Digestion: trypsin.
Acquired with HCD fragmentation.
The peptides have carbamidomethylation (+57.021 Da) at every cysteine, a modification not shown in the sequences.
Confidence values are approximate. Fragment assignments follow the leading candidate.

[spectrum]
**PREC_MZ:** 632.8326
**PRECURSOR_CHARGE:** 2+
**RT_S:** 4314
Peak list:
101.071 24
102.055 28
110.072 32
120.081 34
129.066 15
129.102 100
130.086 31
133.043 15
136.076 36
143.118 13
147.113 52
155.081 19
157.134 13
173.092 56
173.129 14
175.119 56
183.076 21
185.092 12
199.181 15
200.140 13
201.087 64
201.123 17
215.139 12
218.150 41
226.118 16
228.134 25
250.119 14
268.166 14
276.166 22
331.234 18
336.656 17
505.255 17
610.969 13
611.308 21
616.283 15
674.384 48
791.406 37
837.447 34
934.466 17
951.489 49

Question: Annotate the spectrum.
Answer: {"y1 +K": 147.113, "y2 +A": 218.150, "y3 +L": 331.234, "y6 +SQQ": 674.384, "y7 +Y": 837.447, "y8 +N": 951.489, "b2 +EA": 201.087, "y1-H2O": 129.102, "y1-NH3": 130.086, "y2-H2O": 200.140, "y2-NH3": 201.123, "y8-NH3": 934.466, "b2-H2O": 183.076, "a1": 102.055, "a2": 173.092, "int(IN)": 228.134, "imm. Q": 101.071, "imm. Y": 136.076}

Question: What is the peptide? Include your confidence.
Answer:
  EAINYSQQLAK (prob. 99%)

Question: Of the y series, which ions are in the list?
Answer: y1, y2, y3, y6, y7 and y8.